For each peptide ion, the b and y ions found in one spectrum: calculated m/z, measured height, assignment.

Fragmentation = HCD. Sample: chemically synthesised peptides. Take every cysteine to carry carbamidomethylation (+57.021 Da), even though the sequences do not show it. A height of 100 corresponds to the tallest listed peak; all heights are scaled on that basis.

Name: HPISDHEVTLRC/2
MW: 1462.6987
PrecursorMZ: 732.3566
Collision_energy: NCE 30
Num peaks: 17
179.048 11 y1
235.119 45 b2
348.203 7 b3
549.281 6 y4
550.262 9 b5
558.759 5 y9^2
615.301 10 y10^2
643.336 7 b11^2
648.350 4 y5
663.827 100 y11^2
777.392 5 y6
914.451 19 y7
915.432 7 b8
1029.478 4 y8
1116.510 20 y9
1229.594 24 y10
1326.647 12 y11

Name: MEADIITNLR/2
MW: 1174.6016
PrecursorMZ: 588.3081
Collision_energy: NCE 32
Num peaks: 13
175.119 13 y1
261.090 64 b2
288.203 6 y2
332.127 13 b3
402.246 7 y3
447.154 20 b4
503.294 41 y4
560.238 4 b5
616.378 72 y5
729.462 38 y6
844.489 41 y7
915.526 100 y8
1044.568 22 y9

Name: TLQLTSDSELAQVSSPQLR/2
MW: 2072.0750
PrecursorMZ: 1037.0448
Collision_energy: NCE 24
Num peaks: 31
175.119 10 y1
215.139 9 b2
288.203 4 y2
343.198 39 b3
456.282 16 b4
513.314 73 y4
557.329 14 b5
600.346 49 y5
644.361 3 b6
687.378 100 y6
759.388 16 b7
786.447 55 y7
846.420 5 b8
865.950 4 y16^2
914.505 54 y8
929.979 17 y17^2
975.463 14 b9
985.543 58 y9
1088.547 19 b10
1098.627 31 y10
1159.584 21 b11
1227.669 12 y11
1287.643 16 b12
1314.701 21 y12
1386.711 25 b13
1429.728 19 y13
1473.743 8 b14
1516.760 44 y14
1560.775 7 b15
1617.808 37 y15
1730.892 17 y16

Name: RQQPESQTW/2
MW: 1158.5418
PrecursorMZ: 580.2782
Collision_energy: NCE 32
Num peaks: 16
205.097 68 y1
255.643 3 b4^2
285.167 13 b2
306.145 63 y2
320.164 9 b5^2
363.680 4 b6^2
413.226 100 b3
427.709 1 b7^2
434.203 2 y3
478.233 12 b8^2
510.278 2 b4
639.321 68 b5
726.353 37 b6
747.331 10 y6
854.411 94 b7
955.459 58 b8

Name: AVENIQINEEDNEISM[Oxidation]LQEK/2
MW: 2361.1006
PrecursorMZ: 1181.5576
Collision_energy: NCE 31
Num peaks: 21
147.113 5 y1
171.113 55 b2
276.155 19 y2
300.155 29 b3
404.214 12 y3
414.198 84 b4
517.298 44 y4
527.282 92 b5
655.341 33 b6
664.333 20 y5
751.365 100 y6
768.425 10 b7
864.450 30 y7
993.492 10 y8
1107.535 33 y9
1222.562 30 y10
1351.605 31 y11
1480.647 11 y12
1594.690 72 y13
1707.774 28 y14
1835.833 17 y15

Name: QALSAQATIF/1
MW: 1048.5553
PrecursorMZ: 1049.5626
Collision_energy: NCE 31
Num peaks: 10
200.103 100 b2
279.170 8 y2
313.187 86 b3
400.219 50 b4
471.256 66 b5
579.314 9 y5
599.315 46 b6
670.352 31 b7
771.400 24 b8
884.484 12 b9